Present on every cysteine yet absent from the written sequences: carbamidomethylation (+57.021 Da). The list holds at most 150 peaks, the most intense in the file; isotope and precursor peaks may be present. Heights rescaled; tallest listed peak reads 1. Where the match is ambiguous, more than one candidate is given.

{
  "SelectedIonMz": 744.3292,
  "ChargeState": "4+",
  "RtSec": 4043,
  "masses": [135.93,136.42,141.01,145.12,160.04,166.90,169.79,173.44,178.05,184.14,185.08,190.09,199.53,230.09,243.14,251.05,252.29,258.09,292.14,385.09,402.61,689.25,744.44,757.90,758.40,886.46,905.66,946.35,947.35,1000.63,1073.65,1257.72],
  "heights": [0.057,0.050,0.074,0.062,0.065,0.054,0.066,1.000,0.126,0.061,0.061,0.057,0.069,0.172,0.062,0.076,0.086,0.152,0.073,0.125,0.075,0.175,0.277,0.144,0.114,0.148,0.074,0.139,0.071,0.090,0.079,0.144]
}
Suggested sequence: DRCPCPCPCPCPCPCPVIRPPPPK
ID confidence: toss-up
Could also be: none found
Precursor neutral mass: 2973.288 Da
Assignments: 689.25 [b5], 757.90 [y13^2], 758.40 [y13^2 isotope], 886.46 [y15^2], 946.35 [b7], 947.35 [b7 isotope], 1000.63 [y9], 1257.72 [y11]

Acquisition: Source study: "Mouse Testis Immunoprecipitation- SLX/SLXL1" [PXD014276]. Species sampled: Mus musculus. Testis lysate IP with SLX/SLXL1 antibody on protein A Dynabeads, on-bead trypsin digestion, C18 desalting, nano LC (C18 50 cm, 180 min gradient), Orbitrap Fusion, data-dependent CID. enzyme=trypsin. The experiment used HCD for fragmentation.